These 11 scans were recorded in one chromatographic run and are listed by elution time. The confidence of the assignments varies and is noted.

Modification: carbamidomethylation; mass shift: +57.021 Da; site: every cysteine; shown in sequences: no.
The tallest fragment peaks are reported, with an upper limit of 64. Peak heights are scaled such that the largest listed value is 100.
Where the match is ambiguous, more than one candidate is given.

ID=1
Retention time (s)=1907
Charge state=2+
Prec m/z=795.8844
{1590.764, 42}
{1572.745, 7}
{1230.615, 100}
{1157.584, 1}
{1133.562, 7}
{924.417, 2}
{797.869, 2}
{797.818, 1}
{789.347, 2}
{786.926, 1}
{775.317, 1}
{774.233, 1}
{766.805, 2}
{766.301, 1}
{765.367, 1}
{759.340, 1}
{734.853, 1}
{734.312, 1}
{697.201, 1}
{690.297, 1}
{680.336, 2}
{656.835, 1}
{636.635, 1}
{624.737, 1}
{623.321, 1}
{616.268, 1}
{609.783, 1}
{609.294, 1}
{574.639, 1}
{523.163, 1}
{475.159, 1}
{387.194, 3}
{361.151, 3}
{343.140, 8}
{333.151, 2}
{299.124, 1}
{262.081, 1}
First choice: CTVPPIENGHVPDR
Probability correct: 90%
Mass error: -4.9 ppm
What each peak is: y(11) = 1230.62, precursor = 1590.76, b(3)-H2O = 343.14, y(10) = 1133.56, b(3) = 361.15, y(3) = 387.19, y(6) = 680.34, a(3) = 333.15, y(5) = 623.32, y(12)-NH3^2 = 656.84, b(2) = 262.08

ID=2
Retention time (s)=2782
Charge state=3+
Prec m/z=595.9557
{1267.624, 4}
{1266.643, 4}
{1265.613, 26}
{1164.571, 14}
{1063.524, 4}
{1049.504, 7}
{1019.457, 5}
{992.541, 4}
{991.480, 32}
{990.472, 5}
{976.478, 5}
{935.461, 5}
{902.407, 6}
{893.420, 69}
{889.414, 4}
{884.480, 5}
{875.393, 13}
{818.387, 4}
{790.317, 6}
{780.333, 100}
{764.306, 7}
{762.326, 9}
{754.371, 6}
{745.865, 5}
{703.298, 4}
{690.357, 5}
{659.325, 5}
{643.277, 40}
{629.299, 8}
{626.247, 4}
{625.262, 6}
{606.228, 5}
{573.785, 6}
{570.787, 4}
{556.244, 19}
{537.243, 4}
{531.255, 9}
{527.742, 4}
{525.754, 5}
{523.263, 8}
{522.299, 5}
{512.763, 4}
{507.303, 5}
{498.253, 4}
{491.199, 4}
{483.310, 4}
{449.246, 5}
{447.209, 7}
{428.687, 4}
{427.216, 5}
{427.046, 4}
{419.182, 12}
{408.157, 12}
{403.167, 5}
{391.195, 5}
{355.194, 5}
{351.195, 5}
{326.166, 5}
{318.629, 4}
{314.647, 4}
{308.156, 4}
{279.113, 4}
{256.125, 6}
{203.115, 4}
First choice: FMEITTAVIHSHEDR
Probability correct: 99%
Mass error: -3.5 ppm
What each peak is: y(6) = 780.33, y(7) = 893.42, y(5) = 643.28, y(11) = 1265.61, y(4) = 556.24, y(10) = 1164.57, y(7)-H2O = 875.39, y(3) = 419.18, b(3) = 408.16, y(6)-H2O = 762.33, y(9)-H2O^2 = 523.26, y(7)^2 = 447.21, y(5)-H2O = 625.26, y(10)-H2O^2 = 573.79, y(13)^2 = 754.37, y(13)-NH3^2 = 745.87, y(5)-NH3 = 626.25, b(2) = 279.11, y(9) = 1063.52, int(HSHE) = 491.20

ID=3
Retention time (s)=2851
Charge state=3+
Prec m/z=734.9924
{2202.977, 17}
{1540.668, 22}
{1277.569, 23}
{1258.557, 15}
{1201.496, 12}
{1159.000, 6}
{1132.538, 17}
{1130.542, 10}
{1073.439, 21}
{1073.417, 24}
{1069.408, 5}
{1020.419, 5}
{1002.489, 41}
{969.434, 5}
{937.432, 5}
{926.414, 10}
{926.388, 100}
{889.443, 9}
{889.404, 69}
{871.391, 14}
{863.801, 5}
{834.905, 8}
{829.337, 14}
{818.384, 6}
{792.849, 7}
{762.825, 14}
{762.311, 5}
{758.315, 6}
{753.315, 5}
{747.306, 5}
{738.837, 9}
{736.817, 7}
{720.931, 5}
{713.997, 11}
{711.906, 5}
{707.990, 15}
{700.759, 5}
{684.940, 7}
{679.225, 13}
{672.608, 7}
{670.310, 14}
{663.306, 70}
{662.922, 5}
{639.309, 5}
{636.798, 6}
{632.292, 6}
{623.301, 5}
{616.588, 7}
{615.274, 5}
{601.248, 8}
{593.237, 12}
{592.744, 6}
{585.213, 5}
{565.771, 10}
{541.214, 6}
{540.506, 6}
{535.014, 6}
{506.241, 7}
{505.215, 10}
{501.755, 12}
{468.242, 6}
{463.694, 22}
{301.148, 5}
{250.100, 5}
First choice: EHPEGIPEIQM(ox)PCYEETK
Probability correct: 90%
Mass error: -2.5 ppm
What each peak is: y(7) = 926.39, b(6) = 663.31, b(8) = 889.40, b(9) = 1002.49, y(8) = 1073.42, b(11) = 1277.57, y(12) = 1540.67, y(7)^2 = 463.69, b(8)-H2O = 871.39, y(6) = 829.34, y(9) = 1201.50, b(9)^2 = 501.76, b(10)^2 = 565.77, b(10) = 1130.54, y(9)^2 = 601.25, y(4) = 506.24, y(13)-H2O^2 = 818.38, int(PEIQ) = 468.24, y(9)-NH3^2 = 592.74, b(17)-NH3^2 = 1020.42, y(12)-NH3^2 = 762.31, int(PEIQM(ox)) = 615.27, int(PEGIPE) = 623.30

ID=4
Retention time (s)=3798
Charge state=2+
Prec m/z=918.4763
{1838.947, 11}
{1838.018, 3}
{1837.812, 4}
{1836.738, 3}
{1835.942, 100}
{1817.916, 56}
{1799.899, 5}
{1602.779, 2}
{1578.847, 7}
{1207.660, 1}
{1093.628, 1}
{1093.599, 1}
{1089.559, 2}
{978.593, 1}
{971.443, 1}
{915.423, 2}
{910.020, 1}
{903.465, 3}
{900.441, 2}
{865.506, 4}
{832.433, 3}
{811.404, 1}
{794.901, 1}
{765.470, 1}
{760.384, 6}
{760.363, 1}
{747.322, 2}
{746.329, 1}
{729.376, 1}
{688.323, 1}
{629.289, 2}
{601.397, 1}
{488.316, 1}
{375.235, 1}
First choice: QEKQDNDITYLILSR
Probability correct: 90%
Mass error: -2.4 ppm
What each peak is: precursor = 1835.94, y(13) = 1578.85, y(7) = 865.51, b(5) = 629.29, y(9) = 1093.63, y(5) = 601.40, y(3) = 375.24, y(10) = 1207.66, b(8) = 971.44, y(8) = 978.59, y(4) = 488.32

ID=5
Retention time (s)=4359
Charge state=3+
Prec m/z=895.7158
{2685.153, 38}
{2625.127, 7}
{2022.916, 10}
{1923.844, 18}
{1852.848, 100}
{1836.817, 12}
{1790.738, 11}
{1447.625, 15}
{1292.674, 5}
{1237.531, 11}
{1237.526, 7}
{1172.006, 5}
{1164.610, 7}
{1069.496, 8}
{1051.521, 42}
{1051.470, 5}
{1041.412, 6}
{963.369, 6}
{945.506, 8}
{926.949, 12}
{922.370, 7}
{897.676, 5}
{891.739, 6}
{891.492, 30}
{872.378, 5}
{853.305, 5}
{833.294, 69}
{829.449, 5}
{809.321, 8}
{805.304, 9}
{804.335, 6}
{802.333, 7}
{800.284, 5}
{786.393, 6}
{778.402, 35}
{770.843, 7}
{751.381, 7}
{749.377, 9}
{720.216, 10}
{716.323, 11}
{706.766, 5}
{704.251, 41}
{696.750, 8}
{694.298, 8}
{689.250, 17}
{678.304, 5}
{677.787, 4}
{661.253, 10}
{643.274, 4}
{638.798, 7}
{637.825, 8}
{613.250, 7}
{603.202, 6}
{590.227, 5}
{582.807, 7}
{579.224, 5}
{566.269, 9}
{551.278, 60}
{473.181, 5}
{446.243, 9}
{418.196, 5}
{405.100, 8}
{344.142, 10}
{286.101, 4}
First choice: DIDECAEPDTCSQICINLPGSYK
Probability correct: 90%
Mass error: -5.5 ppm
What each peak is: y(16) = 1852.85, b(7) = 833.29, y(5) = 551.28, y(9) = 1051.52, b(6) = 704.25, y(7) = 778.40, y(8) = 891.49, int(PDTCSQ) = 689.25, y(16)^2 = 926.95, b(3) = 344.14, y(8)^2 = 446.24, a(7) = 805.30, y(11)-H2O^2 = 637.83, y(10)^2 = 582.81, y(10) = 1164.61, y(11) = 1292.67, b(4) = 473.18

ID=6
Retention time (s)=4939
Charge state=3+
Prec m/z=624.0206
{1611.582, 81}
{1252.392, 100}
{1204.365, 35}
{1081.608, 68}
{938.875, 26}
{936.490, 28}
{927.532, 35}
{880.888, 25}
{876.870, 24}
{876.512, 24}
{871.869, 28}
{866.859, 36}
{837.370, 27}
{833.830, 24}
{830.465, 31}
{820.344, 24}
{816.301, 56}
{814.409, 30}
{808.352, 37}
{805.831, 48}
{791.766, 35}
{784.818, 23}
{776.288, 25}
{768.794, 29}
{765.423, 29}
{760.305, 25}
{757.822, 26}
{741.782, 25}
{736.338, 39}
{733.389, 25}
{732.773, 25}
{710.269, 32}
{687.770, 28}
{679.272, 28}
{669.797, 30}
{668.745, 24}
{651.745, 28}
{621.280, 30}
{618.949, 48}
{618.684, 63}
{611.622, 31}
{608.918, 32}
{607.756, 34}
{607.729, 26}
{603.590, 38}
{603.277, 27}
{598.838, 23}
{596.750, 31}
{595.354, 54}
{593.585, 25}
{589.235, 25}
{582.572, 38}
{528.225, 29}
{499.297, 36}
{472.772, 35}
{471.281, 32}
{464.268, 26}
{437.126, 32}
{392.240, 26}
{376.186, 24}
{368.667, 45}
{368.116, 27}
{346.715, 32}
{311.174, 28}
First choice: LDLRPPPPGPLGDVLWK
Probability correct: 90%
Mass error: -6.0 ppm
What each peak is: y(10) = 1081.61, b(5) = 595.35, y(8) = 927.53, y(7) = 830.47, y(8)^2 = 464.27

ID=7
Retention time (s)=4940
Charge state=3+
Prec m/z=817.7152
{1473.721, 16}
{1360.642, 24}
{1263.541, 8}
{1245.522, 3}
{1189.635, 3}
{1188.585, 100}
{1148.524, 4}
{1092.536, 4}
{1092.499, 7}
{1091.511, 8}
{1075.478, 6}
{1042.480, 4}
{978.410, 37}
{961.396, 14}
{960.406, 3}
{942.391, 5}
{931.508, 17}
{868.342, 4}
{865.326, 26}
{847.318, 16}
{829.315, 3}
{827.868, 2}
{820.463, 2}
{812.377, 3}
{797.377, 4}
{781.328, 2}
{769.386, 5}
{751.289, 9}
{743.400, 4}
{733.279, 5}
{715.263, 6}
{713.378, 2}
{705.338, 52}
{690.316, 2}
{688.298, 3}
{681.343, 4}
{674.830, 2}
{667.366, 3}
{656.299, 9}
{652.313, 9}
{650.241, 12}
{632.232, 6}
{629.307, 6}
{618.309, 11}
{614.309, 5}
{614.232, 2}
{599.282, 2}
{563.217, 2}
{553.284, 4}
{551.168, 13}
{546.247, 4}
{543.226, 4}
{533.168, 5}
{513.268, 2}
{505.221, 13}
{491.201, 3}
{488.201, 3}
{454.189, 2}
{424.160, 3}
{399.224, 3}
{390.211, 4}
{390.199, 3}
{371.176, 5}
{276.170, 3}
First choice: TSCSDVTNILGDPCLLSIDNEK
Probability correct: 99%
Mass error: -2.7 ppm
What each peak is: y(10) = 1188.59, y(6) = 705.34, b(9) = 978.41, b(8) = 865.33, y(12) = 1360.64, y(8) = 931.51, y(13) = 1473.72, b(8)-H2O = 847.32, b(9)-NH3 = 961.40, y(4) = 505.22, b(5) = 551.17, b(6) = 650.24, y(5) = 618.31, b(7) = 751.29, y(11)^2 = 652.31, b(12) = 1263.54, b(10) = 1091.51, b(6)-H2O = 632.23, b(5)-H2O = 533.17, b(7)-H2O = 733.28, b(11) = 1148.52, int(ILGD) = 399.22, y(3) = 390.20, b(9)-H2O = 960.41, b(12)-H2O = 1245.52, y(6)-NH3 = 688.30, y(4)-NH3 = 488.20

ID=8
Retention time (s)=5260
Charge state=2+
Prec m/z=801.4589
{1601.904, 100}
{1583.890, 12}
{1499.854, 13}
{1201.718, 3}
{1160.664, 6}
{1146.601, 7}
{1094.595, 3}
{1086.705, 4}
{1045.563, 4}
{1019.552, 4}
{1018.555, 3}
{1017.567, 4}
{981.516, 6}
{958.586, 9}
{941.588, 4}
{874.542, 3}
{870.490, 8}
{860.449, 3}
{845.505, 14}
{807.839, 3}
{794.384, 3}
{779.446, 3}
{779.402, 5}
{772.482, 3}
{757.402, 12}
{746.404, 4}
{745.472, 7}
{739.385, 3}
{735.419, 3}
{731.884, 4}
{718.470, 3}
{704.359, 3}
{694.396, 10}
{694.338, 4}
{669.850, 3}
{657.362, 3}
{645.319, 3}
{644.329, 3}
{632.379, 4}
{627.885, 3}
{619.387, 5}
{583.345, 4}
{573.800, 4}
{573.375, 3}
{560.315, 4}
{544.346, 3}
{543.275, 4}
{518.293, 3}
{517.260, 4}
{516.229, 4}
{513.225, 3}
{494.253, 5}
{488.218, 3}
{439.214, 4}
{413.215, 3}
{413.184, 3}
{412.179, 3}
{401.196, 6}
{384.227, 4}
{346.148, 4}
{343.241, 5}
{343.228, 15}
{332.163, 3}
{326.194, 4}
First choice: TLDADKIFELLPVK
Probability correct: 99%
Mass error: -2.7 ppm
What each peak is: precursor = 1601.90, y(3) = 343.23, y(7) = 845.51, b(7) = 757.40, y(12)^2 = 694.40, y(8) = 958.59, b(10) = 1146.60, b(4) = 401.20, b(5) = 516.23, y(9) = 1086.71, b(9)^2 = 517.26, b(10)^2 = 573.80, y(8)-NH3 = 941.59, y(11)-H2O^2 = 627.89, b(6) = 644.33, b(7)-H2O = 739.39, int(KIFE) = 518.29, y(10) = 1201.72

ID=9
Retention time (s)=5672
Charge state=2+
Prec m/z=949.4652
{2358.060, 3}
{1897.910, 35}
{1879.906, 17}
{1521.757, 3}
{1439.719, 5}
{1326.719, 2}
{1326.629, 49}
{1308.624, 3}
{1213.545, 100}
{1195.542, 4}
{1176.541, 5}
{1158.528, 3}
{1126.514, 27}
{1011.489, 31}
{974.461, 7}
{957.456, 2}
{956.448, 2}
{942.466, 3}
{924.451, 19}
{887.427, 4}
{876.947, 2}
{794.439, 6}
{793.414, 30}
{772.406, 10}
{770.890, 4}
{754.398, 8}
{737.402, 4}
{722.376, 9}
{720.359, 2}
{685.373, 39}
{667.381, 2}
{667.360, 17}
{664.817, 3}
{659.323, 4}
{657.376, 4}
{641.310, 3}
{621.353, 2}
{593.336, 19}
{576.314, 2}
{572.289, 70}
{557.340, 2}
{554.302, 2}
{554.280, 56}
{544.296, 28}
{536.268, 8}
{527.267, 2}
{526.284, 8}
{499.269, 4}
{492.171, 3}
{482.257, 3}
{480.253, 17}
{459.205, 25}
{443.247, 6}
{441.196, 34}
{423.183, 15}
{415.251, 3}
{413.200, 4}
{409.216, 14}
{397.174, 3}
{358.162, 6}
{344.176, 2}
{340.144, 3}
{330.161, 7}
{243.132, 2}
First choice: ELDTLISDSMAELAAYR
Probability correct: 99%
Mass error: +1.0 ppm
What each peak is: y(11) = 1213.55, b(5) = 572.29, b(5)-H2O = 554.28, y(12) = 1326.63, b(6) = 685.37, precursor = 1897.91, b(4)-H2O = 441.20, y(9) = 1011.49, y(7) = 793.41, a(5) = 544.30, y(10) = 1126.51, b(4) = 459.21, y(8) = 924.45, y(5) = 593.34, b(6)-H2O = 667.36, y(4) = 480.25, y(3) = 409.22, b(7) = 772.41, y(6) = 722.38, b(7)-H2O = 754.40, b(9) = 974.46, a(3) = 330.16, int(LDTL) = 443.25, b(3) = 358.16, b(11) = 1176.54, y(13) = 1439.72, a(6) = 657.38, y(14)^2 = 770.89, b(8) = 887.43, y(11)-H2O = 1195.54, int(TLIS) = 415.25, y(12)-H2O = 1308.62, b(11)-H2O = 1158.53, b(3)-H2O = 340.14, b(9)-H2O+i = 957.46, b(9)-H2O = 956.45, y(13)^2 = 720.36, y(5)-NH3 = 576.31, b(2) = 243.13

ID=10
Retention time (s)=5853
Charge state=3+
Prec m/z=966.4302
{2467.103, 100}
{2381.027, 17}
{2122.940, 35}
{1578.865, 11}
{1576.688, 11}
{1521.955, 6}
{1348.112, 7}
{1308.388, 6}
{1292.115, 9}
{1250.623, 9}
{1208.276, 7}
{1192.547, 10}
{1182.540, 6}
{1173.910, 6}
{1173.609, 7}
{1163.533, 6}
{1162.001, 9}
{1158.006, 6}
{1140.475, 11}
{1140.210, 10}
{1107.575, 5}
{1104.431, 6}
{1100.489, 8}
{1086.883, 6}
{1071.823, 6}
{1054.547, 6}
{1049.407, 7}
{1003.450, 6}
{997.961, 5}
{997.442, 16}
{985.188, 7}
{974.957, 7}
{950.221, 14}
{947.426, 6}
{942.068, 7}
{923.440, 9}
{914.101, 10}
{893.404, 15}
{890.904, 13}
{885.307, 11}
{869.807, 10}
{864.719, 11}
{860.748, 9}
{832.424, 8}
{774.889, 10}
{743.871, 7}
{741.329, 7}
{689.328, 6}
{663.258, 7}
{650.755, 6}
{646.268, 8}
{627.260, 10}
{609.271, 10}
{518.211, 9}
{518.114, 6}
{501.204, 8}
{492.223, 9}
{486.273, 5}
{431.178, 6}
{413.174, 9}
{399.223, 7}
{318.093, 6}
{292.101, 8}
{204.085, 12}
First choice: DSDISGSIEDVIWNLEEFDYNSHGR
Probability correct: 90%
Mass error: -3.4 ppm
What each peak is: y(21) = 2467.10, y(17) = 2122.94, y(16)^2 = 997.44, y(10)^2 = 627.26, b(4)-H2O = 413.17, b(5) = 518.21, b(11)-H2O = 1100.49, y(23)^2 = 1348.11, b(3) = 318.09, b(4) = 431.18

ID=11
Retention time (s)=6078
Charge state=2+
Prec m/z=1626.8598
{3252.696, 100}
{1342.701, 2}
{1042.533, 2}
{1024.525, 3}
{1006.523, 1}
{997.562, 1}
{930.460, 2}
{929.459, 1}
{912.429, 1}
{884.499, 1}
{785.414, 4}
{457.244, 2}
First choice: TENLIQETLPVGSLDSNTMLVLVNTIYFK
Probability correct: 60%
What each peak is: precursor = 3252.70, y(6) = 785.41, b(9)-H2O = 1024.53, b(9) = 1042.53, y(3) = 457.24, y(7) = 884.50, b(8)-NH3 = 912.43, y(8) = 997.56, b(8) = 929.46

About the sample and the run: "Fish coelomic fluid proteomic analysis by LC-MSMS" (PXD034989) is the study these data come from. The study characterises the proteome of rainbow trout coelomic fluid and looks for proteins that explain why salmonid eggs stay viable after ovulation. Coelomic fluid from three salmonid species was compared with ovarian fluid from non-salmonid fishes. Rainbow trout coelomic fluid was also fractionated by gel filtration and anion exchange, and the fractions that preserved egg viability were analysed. The digest was prepared with trypsin. MS used: timsTOF Pro.